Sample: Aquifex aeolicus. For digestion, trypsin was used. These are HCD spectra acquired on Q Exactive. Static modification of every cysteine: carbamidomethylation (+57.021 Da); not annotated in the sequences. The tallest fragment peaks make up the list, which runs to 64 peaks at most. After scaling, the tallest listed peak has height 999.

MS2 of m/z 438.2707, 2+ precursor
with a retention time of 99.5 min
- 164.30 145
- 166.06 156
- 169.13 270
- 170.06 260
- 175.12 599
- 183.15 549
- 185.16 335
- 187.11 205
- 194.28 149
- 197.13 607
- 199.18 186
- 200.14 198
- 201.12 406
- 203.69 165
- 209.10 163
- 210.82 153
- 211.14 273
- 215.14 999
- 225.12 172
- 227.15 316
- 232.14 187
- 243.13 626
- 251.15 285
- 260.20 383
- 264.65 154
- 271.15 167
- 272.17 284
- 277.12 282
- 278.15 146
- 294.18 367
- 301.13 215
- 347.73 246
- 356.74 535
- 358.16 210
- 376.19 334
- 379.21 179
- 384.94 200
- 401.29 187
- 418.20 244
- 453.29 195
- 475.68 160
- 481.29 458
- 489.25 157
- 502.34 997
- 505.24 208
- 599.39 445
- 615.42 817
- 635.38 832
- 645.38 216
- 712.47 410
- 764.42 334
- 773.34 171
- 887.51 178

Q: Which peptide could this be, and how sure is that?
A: YPLTLLR
Match probability: 99%

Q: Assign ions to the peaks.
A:
y1	175.12
y6-H2O 2+	347.73
y6 2+	356.74
y3	401.29
y4	502.34
y5	615.42
y6	712.47

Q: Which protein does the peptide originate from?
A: Large ribosomal subunit protein uL10 (rplJ, O67760), residues 54 to 60.

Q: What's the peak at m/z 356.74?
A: Peak m/z 356.74 -> y6 2+: the last 6 residues (PLTLLR), charge 2+.

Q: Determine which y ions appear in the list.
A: y1, y3, y4, y5 and y6.